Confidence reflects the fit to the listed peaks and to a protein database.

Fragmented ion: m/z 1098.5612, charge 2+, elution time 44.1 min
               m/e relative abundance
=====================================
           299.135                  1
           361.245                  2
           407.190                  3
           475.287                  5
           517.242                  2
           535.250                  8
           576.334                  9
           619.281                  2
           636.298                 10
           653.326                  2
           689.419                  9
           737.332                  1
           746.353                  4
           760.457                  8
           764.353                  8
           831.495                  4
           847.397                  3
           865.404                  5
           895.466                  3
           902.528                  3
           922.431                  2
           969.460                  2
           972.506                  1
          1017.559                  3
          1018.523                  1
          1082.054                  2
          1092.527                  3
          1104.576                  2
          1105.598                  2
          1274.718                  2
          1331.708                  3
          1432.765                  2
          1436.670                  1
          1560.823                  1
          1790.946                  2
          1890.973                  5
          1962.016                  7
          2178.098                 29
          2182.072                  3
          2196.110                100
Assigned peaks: {"2196.110": "prec+", "636.298": "b6+", "576.334": "y5+", "689.419": "y6+", "764.353": "b7+", "760.457": "y7+", "535.250": "b5+", "1962.016": "y20+", "865.404": "b8+", "475.287": "y4+", "1890.973": "y19+", "831.495": "y8+", "746.353": "b7-H2O+", "895.466": "y18++", "847.397": "b8-H2O+", "1017.559": "y10+", "407.190": "b4+", "1092.527": "b11+", "1331.708": "y14+", "902.528": "y9+", "517.242": "b5-H2O+", "619.281": "b6-NH3+", "361.245": "y3+", "1104.576": "y11+", "1432.765": "y15+", "922.431": "b9+", "1560.823": "y16+", "1436.670": "b15+", "972.506": "y20-H2O++"}
First choice: AYATQTQTGGLSDAAALTNTLK 99%
Modified residues: none | Elemental formula: C93H154N26O35 | Mass error: +0.4 ppm | Share of listed intensity explained: 82% | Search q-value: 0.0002 | From protein: S-layer protein (rsaA, P35828) | Protein positions: 31-52 | Organism: Caulobacter vibrioides | Neutral mass: 2195.108 Da

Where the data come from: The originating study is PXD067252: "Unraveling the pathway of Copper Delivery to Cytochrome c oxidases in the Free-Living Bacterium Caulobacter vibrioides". Organism(s): Caulobacter vibrioides NA1000. Recorded for this sample: strain: NA1000; material: whole cells. Enzyme used for proteolysis: trypsin. MS used: timsTOF Pro.